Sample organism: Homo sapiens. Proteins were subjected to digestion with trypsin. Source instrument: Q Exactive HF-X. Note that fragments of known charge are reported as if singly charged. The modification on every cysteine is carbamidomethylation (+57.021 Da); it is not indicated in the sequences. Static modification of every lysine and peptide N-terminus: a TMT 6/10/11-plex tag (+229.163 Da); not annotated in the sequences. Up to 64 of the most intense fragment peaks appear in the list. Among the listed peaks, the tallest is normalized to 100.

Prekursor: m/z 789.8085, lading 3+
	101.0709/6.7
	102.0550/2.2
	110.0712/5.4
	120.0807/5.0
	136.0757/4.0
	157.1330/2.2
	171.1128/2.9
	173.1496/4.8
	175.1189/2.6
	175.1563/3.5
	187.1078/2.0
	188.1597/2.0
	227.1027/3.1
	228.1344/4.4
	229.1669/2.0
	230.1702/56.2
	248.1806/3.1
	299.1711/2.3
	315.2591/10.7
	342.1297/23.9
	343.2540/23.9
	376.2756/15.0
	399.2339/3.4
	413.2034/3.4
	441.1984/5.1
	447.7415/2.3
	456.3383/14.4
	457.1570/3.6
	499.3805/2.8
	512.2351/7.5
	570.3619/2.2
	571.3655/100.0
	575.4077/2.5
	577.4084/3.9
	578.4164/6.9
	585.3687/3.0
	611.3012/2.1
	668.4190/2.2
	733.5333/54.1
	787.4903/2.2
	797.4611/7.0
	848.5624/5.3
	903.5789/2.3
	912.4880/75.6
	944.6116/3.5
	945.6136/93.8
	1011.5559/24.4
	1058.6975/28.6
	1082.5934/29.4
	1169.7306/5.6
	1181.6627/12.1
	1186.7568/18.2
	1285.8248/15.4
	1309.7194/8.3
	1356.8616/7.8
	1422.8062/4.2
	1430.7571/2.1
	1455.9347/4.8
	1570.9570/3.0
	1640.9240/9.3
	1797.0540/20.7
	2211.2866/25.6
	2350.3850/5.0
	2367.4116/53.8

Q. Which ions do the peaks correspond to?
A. 376.2756 y1; 733.5333 y2; 848.5624 y3; 945.6136 y4; 1058.6975 y5; 1186.7568 y6; 1285.8248 y7; 1356.8616 y8; 1455.9347 y9; 1570.9570 y10; 1797.0540 y12; 343.2540 b1; 456.3383 b2; 571.3655 b3; 668.4190 b4; 797.4611 b5; 912.4880 b6; 1011.5559 b7; 1082.5934 b8; 1181.6627 b9; 1309.7194 b10; 1422.8062 b11; 1169.7306 y6-NH3; 585.3687 y6-NH3++; 315.2591 a1; 2367.4116 parent; 171.1128 VA internal; 227.1027 PE internal; 228.1344 VQ internal; 299.1711 AVQ internal; 342.1297 DPE internal; 441.1984 PEDV internal; 457.1570 DPED internal; 512.2351 PEDVA internal; 611.3012 PEDVAV internal; 101.0709 immonium Q; 102.0550 immonium E; 230.1702 intact tag

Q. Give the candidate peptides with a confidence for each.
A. LLDPEDVAVQLPDKK
Match probability: 99%

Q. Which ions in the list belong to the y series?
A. y1, y2, y3, y4, y5, y6, y7, y8, y9, y10 and y12.

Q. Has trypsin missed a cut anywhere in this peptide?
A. 1 found, after K14.